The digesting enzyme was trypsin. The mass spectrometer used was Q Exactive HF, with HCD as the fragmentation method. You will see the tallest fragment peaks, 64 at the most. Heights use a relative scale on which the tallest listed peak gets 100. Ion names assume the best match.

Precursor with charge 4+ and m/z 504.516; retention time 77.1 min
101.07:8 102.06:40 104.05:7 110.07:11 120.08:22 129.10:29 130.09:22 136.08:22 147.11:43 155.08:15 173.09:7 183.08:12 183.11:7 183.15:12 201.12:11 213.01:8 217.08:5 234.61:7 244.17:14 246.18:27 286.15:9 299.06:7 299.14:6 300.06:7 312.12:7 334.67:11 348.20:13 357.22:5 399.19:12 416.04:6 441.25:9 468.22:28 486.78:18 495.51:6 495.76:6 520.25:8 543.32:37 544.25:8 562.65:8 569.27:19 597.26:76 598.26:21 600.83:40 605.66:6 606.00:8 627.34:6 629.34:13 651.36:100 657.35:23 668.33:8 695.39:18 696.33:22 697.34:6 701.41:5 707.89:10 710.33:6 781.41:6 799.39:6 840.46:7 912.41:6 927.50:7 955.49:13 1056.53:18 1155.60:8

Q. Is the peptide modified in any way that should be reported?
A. No modifications to list.

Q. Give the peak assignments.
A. {"y_11^2+": 651.36, "b_5-18": 597.26, "y_1": 147.11, "a_1": 102.06, "y_10^2+": 600.83, "y_9^2+": 543.32, "y_1-18": 129.10, "b_4-18": 468.22, "y_2": 246.18, "b_6-18": 696.33, "y_1-17": 130.09, "y_8^2+": 486.78, "y_16^3+": 629.34, "b_2-18": 183.08, "b_7-18^2+": 399.19, "int VT": 201.12, "int ER": 286.15, "Imm-Q": 101.07, "y_14^3+": 562.65, "y_15^3+ M+1": 606.00, "b_3-18": 312.12, "a_2": 173.09, "b_4-18^2+": 234.61, "int VT-18": 183.11, "y_15^3+": 605.66, "b_5-18^2+": 299.14, "b_8-18": 912.41, "int TD": 217.08}

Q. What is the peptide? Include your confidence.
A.
1. EAEREVTDLLREAQEVK 99%